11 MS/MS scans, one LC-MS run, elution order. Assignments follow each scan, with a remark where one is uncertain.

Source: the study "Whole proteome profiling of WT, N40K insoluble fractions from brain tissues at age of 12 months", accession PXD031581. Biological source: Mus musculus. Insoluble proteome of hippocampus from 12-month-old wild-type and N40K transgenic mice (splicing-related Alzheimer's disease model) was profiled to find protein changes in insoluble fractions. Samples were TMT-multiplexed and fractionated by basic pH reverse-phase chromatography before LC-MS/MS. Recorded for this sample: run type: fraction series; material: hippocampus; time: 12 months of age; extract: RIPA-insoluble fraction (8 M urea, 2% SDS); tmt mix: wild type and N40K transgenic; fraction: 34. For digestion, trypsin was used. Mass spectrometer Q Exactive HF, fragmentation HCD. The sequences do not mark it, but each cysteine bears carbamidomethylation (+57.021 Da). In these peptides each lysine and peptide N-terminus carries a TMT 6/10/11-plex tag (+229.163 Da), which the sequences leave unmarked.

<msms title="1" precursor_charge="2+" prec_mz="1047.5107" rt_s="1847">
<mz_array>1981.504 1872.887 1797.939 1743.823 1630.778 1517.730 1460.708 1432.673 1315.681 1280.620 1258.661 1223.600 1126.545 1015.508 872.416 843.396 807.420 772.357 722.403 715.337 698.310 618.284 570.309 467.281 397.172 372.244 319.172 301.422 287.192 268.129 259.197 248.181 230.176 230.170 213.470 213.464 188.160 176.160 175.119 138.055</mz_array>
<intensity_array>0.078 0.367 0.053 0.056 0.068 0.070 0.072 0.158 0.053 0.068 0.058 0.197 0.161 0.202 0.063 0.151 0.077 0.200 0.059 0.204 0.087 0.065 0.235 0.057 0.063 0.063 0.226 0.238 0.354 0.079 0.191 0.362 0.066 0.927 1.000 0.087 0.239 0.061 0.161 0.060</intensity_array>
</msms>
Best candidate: GP(ox)P(ox)GPM(ox)GPP(ox)GLAGPP(ox)GESGR (65%); or GP(ox)P(ox)GP(ox)MGPP(ox)GLAGPP(ox)GESGR (10%)
These differ only in where the modification sits.
Neutral mass: 2093.007 Da
Explained peaks, assuming the first:
230.170  intact tag
287.192  b1
570.309  b4
319.172  y3
715.337  y7
1015.508  parent-64^2
772.357  y8
1223.600  y13
259.197  a1
175.119  y1
1126.545  y12
843.396  y9
698.310  y7-17
268.129  internal P(ox)GP
807.420  b7-64
1460.708  y16-64
1517.730  y17-64
1630.778  y18-64
1280.620  y14
618.284  y6
372.244  a2
397.172  internal PP(ox)GE
1258.661  b12-64
1743.823  y19-64
1315.681  b13-64

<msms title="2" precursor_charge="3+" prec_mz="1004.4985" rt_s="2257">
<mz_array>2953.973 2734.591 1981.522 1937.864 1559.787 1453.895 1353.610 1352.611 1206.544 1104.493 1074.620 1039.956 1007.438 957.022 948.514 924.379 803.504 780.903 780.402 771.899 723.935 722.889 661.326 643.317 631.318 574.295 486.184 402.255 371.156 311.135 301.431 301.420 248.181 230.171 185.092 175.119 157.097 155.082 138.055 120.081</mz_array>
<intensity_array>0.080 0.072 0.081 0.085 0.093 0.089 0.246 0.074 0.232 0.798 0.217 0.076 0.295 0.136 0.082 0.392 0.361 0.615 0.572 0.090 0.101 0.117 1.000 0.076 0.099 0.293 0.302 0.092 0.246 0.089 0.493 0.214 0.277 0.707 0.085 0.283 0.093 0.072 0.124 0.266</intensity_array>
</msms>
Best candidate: SKEPSSPGTDDVFTPGSSDSPSSQR isolated at M+1 (90%)
From protein: Sodium/hydrogen exchanger 1 (Slc9a1, Q61165)
Neutral mass: 3010.474 Da (M+1 peak)
Explained peaks:
661.326  y6
1104.493  y11
230.171  intact tag
780.903  b11^2 M+1
780.402  b11^2
803.504  b3
486.184  internal PGTDD
1007.438  y10
574.295  y5
175.119  y1
120.081  immonium F
371.156  internal PGTD
1353.610  y13 M+1
1074.620  b6
722.889  b10^2
157.097  internal PS-28
1559.787  b11
402.255  b3^2
185.092  internal PS
643.317  y6-18
1352.611  y13
155.082  internal PG

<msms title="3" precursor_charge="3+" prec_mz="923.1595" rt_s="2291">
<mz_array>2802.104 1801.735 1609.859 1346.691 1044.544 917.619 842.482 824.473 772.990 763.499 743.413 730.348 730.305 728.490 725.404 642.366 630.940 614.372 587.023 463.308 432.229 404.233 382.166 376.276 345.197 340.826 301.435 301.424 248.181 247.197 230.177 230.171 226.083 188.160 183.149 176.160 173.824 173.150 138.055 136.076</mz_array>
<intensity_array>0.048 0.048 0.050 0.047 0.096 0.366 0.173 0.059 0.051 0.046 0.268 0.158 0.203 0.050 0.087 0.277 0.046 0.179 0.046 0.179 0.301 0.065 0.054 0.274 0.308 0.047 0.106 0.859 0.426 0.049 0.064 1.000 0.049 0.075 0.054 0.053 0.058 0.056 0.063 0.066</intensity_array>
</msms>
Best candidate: DSPITVSDSSESNEATPSKK isolated at M+1 (80%); or DSPITVSDSSESN(deam)EATPSKK (5%)
The extra dalton could be deamidation or an isotope peak.
From protein: NACHT and WD repeat domain-containing protein 2 (Nwd2, Q6P5U7)
Neutral mass: 2766.457 Da (M+1 peak)
Explained peaks, assuming the first:
230.171  intact tag
917.619  y4
345.197  b1
432.229  b2
642.366  b4
376.276  y1
743.413  b5
614.372  a4
842.482  b6
1044.544  b8
725.404  b5-18
404.233  a2
824.473  b6-18

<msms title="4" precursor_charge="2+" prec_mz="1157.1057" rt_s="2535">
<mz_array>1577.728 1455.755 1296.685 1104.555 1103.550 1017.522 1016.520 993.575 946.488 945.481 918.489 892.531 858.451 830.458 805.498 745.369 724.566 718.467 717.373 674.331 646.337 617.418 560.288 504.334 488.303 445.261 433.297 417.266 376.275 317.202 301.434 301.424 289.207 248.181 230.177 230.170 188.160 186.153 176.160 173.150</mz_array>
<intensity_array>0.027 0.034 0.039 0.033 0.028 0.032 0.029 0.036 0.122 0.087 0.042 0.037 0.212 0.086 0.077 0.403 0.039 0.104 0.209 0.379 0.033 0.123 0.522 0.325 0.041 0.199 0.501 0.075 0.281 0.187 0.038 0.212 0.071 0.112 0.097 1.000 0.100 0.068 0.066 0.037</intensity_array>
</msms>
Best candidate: SQDNALSASSETSSTLAGK isolated at M+1 (99%)
From protein: Unconventional myosin-IXa (Myo9a, Q8C170)
Neutral mass: 2312.197 Da (M+1 peak)
Explained peaks:
230.170  intact tag
560.288  b3
433.297  y2
745.369  b5
674.331  b4
504.334  y3
376.275  y1
858.451  b6
717.373  a5
445.261  b2
317.202  b1
617.418  y4
946.488  b7 M+1
718.467  y5
945.481  b7
830.458  a6
805.498  y6
417.266  a2
289.207  a1
1296.685  y11
892.531  y7
993.575  y8
1104.555  b9 M+1
646.337  a4
1017.522  b8 M+1
1016.520  b8
1103.550  b9

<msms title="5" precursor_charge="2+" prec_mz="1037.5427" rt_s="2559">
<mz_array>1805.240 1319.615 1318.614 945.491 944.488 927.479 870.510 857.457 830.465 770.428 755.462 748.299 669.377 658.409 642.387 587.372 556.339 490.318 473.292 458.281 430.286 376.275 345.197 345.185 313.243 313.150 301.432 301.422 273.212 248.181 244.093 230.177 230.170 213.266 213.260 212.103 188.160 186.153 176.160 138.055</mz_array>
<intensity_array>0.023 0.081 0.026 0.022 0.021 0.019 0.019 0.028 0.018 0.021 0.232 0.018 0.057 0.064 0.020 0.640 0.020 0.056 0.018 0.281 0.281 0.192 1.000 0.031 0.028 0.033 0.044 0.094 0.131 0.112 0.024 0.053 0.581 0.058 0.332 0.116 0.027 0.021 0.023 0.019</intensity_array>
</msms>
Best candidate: DIPNTSSMENPAPNK isolated at M+1 (99%)
Neutral mass: 2073.071 Da (M+1 peak)
Explained peaks:
345.197  b1
587.372  y3
230.170  intact tag
430.286  a2
458.281  b2
755.462  y5
376.275  y1
212.103  internal PN
1319.615  b10 M+1
658.409  y4
669.377  b4
490.318  y2
313.150  internal PNT
857.457  b6
1318.614  b10
244.093  internal EN
945.491  b7 M+1
944.488  b7
770.428  b5
473.292  y2-17

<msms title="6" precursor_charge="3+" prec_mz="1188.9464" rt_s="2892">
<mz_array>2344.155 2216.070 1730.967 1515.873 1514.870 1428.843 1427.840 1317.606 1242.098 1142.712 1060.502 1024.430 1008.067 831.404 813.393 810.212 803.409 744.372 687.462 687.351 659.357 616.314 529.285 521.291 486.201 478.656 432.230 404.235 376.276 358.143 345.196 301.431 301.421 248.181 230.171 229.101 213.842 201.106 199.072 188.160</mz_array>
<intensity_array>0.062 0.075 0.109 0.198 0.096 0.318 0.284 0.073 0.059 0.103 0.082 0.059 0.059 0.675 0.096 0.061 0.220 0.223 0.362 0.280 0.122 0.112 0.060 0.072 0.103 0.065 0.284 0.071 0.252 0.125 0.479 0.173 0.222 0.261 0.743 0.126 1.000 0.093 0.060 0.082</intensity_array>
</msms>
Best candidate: DSPSAGSPMEQSESTLSQSPTSPTTRPTLK isolated at M+2 (85%)
From protein: Rho guanine nucleotide exchange factor 17 (Arhgef17, Q80U35)
Neutral mass: 3563.817 Da (M+2 peak)
Explained peaks:
230.171  intact tag
831.404  b7
345.196  b1
687.462  y4
1428.843  y11 M+1
1427.840  y11
432.230  b2
687.351  b5
376.276  y1
744.372  b6
803.409  a7
1515.873  y12 M+1
229.101  internal PM
358.143  internal PME
659.357  a5
616.314  b4
1142.712  y8
486.201  internal PMEQ
1514.870  y12
813.393  b7-18
201.106  internal PM-28
404.235  a2
529.285  b3

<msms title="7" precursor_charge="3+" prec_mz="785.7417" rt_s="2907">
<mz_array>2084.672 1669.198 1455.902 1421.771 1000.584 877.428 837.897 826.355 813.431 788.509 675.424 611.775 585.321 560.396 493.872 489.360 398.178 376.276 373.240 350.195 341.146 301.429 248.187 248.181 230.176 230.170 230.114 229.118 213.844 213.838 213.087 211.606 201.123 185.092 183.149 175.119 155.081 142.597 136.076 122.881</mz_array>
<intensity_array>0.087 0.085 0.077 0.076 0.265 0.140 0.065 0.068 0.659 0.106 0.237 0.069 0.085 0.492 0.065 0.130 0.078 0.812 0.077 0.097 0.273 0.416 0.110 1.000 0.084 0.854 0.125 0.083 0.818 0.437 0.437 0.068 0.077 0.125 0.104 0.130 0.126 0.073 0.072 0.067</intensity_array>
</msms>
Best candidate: M(ox)NGTLDHPDQPDLDAIK isolated at M+1 (90%)
From protein: CUGBP Elav-like family member 1 (Celf1, P28659)
Neutral mass: 2354.203 Da (M+1 peak)
Explained peaks:
230.170  intact tag
376.276  y1
813.431  b6-64
560.396  y3
341.146  internal PDQ
1000.584  y7
675.424  y4
877.428  b6
489.360  y2
788.509  y5
585.321  b4-64

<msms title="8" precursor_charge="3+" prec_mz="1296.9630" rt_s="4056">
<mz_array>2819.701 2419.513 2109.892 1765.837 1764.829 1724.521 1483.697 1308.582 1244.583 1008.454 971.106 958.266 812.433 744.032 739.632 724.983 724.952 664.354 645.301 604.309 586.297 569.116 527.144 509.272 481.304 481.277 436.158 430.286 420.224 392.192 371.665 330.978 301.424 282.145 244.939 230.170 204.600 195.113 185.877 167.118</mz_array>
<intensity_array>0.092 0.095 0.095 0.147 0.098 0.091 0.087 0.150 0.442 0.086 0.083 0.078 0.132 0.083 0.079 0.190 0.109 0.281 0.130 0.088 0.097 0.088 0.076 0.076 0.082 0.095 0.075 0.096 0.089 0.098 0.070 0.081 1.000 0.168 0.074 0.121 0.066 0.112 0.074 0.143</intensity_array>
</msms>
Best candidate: SLSM(ox)PDTSEDIPPPPQSVPPSPPPPSPTTYNCPR isolated at M+1 (60%)
Neutral mass: 3887.867 Da (M+1 peak)
Explained peaks:
1244.583  b10-64
664.354  b4
1308.582  b10
1765.837  y16 M+1
812.433  b6-64
645.301  y11^2
230.170  intact tag
1764.829  y16
430.286  b2
1483.697  y13
1008.454  y8

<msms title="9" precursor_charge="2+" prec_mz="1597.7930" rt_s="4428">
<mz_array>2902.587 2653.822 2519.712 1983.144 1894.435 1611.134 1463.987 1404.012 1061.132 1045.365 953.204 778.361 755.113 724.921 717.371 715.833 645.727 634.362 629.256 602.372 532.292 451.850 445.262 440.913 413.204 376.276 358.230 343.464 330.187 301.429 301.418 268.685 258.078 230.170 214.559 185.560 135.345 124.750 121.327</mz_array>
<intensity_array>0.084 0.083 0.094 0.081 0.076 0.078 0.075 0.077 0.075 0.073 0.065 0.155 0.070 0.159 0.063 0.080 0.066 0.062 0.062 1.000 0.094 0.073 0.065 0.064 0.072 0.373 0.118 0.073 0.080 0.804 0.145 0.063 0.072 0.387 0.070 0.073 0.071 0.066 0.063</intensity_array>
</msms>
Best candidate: QSSMDSEGNFNPQPVDTSNITIPEK isolated at M+1 (85%)
From protein: Ryanodine receptor 2 (Ryr2, E9Q401)
Neutral mass: 3193.571 Da (M+1 peak)
Explained peaks:
602.372  y3
230.170  intact tag
376.276  y1
778.361  b5
358.230  b1
532.292  b3
413.204  internal PVDT
445.262  b2

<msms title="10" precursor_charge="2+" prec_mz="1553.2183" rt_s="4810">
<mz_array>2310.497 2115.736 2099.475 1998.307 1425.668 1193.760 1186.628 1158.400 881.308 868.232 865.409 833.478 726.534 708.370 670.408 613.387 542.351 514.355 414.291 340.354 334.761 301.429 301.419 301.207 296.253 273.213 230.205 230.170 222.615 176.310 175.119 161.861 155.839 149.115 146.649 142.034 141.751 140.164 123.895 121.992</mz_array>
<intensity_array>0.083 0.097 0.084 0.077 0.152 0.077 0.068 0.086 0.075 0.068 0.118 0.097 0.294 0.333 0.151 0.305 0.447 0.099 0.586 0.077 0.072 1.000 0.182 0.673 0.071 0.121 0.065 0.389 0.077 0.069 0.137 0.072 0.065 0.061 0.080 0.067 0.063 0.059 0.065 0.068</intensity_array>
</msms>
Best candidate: AIQAGYSQDDECIPVMTSSN(deam)MTSTIR (90%)
Precursor error: -2.7 ppm
From protein: Disks large-associated protein 2 (Dlgap2, Q8BJ42)
Neutral mass: 3104.422 Da
Explained peaks:
301.207  b1
414.291  b2
542.351  b3
230.170  intact tag
708.370  y6
613.387  b4
1425.668  y13
670.408  b5
175.119  y1
273.213  a1
514.355  a3
833.478  b6

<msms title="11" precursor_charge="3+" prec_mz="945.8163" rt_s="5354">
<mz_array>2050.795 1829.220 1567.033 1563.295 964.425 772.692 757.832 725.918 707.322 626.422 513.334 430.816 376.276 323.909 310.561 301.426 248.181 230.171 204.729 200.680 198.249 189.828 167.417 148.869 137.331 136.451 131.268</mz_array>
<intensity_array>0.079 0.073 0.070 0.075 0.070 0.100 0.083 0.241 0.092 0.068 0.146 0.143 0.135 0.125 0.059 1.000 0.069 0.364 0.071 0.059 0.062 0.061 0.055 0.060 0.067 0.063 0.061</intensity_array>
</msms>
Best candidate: ESCTQEAAALQQQYEEILHK isolated at M+1 (35%); or ESCTQEAAALQ(deam)QQYEEILHK (20%); or ESCTQEAAALQQ(deam)QYEEILHK (15%); or ESCTQEAAALQQQ(deam)YEEILHK (15%)
The extra dalton could be deamidation or an isotope peak.
From protein: Nesprin-1 (Syne1, Q6ZWR6)
Neutral mass: 2834.427 Da (M+1 peak)
Explained peaks, assuming the first:
230.171  intact tag
513.334  y2
376.276  y1
707.322  b4
964.425  b6
626.422  y3